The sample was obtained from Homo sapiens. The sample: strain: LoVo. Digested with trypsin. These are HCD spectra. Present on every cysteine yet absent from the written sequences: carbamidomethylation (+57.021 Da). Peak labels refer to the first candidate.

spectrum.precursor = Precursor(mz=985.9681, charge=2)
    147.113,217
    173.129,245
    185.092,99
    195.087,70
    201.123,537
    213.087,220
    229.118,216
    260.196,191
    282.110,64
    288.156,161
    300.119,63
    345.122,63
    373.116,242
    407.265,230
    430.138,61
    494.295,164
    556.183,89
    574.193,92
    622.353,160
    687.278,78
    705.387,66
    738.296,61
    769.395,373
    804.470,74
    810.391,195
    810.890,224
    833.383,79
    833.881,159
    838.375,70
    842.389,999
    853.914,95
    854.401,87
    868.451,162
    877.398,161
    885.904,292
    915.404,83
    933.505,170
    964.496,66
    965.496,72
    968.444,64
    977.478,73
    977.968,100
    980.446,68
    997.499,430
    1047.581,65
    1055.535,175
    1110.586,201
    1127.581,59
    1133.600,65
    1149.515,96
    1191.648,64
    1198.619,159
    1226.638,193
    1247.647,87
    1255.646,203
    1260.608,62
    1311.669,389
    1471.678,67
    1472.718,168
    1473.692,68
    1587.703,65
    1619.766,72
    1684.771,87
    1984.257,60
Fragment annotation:
| m/z | ion |
|---|---|
| 147.11 | y1 +K |
| 260.20 | y2 +L |
| 407.27 | y3 +F |
| 494.30 | y4 +S |
| 622.35 | y5 +Q |
| 769.40 | y6 +M(ox) |
| 868.45 | y7 +V |
| 997.50 | y8 +E |
| 1110.59 | y9 +I |
| 1311.67 | y12 +GGS |
| 1471.68 | y13 +C |
| 842.39 | y15(2+) +PD |
| 885.90 | y16(2+) +S |
| 201.12 | b2 +SL |
| 288.16 | b3 +S |
| 705.39 | y6-CH4SO |
| 933.51 | y8-CH4SO |
| 1619.77 | y15-CH4SO |
| 810.39 | y15-CH4SO(2+) |
| 833.38 | y15-H2O(2+) |
| 833.88 | y15-NH3(2+) |
| 877.40 | y16-NH3(2+) |
| 173.13 | a2 |
| 185.09 | internal-SP |
| 213.09 | internal-PD |
| 229.12 | internal-EV |
| 282.11 | internal-SPD-H2O |
| 300.12 | internal-SPD |
| 373.12 | internal-PDC |
| 430.14 | internal-PDCG |
| 574.19 | internal-PDCGGS |
| 810.89 | y15-CH4SO(2+) M+1 |
Likeliest peptide: SLSPDCGGSIEVM(ox)QSFLK
Certainty: 99%
Competing matches: none found
Monoisotopic mass: 1969.9125 Da; Error: +4.6 ppm; Explained intensity: 71%; Species: Homo sapiens; Order not shown by the fragments: S1-L2, P4-D5, G7-S9